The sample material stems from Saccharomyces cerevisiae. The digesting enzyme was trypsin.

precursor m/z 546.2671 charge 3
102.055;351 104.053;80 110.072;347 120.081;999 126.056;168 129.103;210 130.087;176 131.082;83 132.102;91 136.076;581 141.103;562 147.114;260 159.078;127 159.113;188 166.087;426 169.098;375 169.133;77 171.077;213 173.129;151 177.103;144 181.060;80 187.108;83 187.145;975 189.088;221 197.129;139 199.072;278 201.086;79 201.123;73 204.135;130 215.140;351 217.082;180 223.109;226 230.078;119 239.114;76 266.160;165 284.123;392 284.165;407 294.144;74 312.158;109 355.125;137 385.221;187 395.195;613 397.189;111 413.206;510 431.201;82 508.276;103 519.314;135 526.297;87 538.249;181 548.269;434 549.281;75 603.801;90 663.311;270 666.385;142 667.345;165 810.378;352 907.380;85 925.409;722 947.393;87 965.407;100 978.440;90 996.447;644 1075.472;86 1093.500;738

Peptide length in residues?
Its length is 14 residues.

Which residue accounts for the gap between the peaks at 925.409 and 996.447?
Gap of 71.038 observed, consistent with residue mass 71.037 for alanine (A).

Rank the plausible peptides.
ESITIPADFDYTHK
ID confidence: firm

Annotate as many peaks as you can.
{"y1": 147.114, "y3": 385.221, "y5": 663.311, "y6": 810.378, "y7": 925.409, "y8": 996.447, "y9": 1093.500, "y10^2": 603.801, "b2": 217.082, "y1-H2O": 129.103, "y1-NH3": 130.087, "y8-H2O": 978.440, "y9-H2O^2": 538.249, "b2-H2O": 199.072, "b3-H2O": 312.158, "b4-H2O": 413.206, "a1": 102.055, "a2": 189.088, "int(PA-CO)": 141.103, "int(PA)": 169.098, "int(SI-CO)": 173.129, "int(IT-CO)": 187.145, "int(IT-H2O)": 197.129, "int(SI)": 201.123, "int(IT)": 215.140, "int(TH)": 239.114, "int(PAD)": 284.123, "Imm-H": 110.072, "Imm-F": 120.081, "Imm-Y": 136.076}

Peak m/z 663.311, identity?
m/z 663.311 is y5: the last 5 residues (DYTHK), charge 1+.